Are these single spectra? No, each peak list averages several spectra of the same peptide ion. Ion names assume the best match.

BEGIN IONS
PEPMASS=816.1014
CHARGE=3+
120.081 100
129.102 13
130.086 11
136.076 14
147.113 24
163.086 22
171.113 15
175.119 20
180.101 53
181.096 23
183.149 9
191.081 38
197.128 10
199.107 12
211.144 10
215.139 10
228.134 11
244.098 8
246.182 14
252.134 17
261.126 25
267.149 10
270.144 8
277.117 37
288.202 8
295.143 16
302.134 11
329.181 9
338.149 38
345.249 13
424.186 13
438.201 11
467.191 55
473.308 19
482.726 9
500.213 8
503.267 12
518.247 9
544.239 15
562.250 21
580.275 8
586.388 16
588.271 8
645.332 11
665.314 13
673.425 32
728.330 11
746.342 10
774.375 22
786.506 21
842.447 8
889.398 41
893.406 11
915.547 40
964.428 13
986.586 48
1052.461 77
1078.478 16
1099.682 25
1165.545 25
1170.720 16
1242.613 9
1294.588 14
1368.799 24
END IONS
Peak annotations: {"147.113": "y1 +K", "246.182": "y2 +V", "345.249": "y3 +V", "473.308": "y4 +Q", "586.388": "y5 +I", "673.425": "y6 +S", "786.506": "y7 +L", "915.547": "y8 +E", "986.586": "y9 +A", "1099.682": "y10 +L", "1170.720": "y11 +A", "1368.799": "y13 +PT", "261.126": "b2 +LM[Oxidation]", "562.250": "b5 +TEA", "746.342": "b7 +PS", "893.406": "b8 +F", "964.428": "b9 +A", "1078.478": "b10 +N", "129.102": "y1-H2O", "130.086": "y1-NH3", "197.128": "b2-CH4SO", "544.239": "b5-H2O", "728.330": "b7-H2O", "171.113": "internal PT-CO", "181.096": "internal PT-H2O", "199.107": "internal PT", "228.134": "internal QV", "252.134": "internal PTA-H2O", "270.144": "internal PTA", "302.134": "internal TEA", "329.181": "internal SIQ", "120.081": "imm F"}
Possible peptides:
* LM[Oxidation]TEAPSFANPTALAELSIQVVK | 0.99
Modified residues: oxidation on M2; Molecular formula: C109H180N26O35S; Calculated monoisotopic mass: 2445.2825 Da; Protein's organism: Escherichia coli; Stretches of unproven order: L1-M2, T3-A5, P6-S7, P11-T12

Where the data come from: The sample was obtained from Escherichia coli. The technique used to fragment the peptides was HCD.